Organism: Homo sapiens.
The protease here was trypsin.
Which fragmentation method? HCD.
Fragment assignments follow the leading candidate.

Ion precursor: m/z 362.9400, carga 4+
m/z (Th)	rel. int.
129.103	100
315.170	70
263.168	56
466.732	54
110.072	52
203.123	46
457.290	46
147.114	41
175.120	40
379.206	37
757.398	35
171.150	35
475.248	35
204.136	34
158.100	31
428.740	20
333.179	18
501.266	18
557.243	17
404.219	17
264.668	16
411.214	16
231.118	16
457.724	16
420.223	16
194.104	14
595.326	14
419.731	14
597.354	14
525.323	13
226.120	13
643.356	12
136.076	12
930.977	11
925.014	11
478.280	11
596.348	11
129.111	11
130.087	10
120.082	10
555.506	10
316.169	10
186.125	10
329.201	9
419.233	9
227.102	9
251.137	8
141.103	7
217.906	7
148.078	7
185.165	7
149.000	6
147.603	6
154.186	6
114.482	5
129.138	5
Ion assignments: {"110.072": "immonium H", "129.103": "y1-H2O", "130.087": "y1-NH3", "147.114": "y1", "186.125": "y2-H2O", "204.136": "y2", "251.137": "y5(2+)", "315.170": "y6(2+)", "333.179": "y3", "379.206": "y7(2+)", "404.219": "y4", "501.266": "y5", "595.326": "b5", "757.398": "y7"}
Assignment: SKEHLPQQPAEGK
Probability correct: 90%
Other possibilities: n/a
Modifications: none; Chemical formula: C62H101N19O21; Precursor error: -7.6 ppm; Explained intensity: 39%; Backbone bonds with an ion: 8 of 12; From protein: IQ domain-containing protein N (IQCN, Q9H0B3); Organism: Homo sapiens; Order not shown by the fragments: S1-L5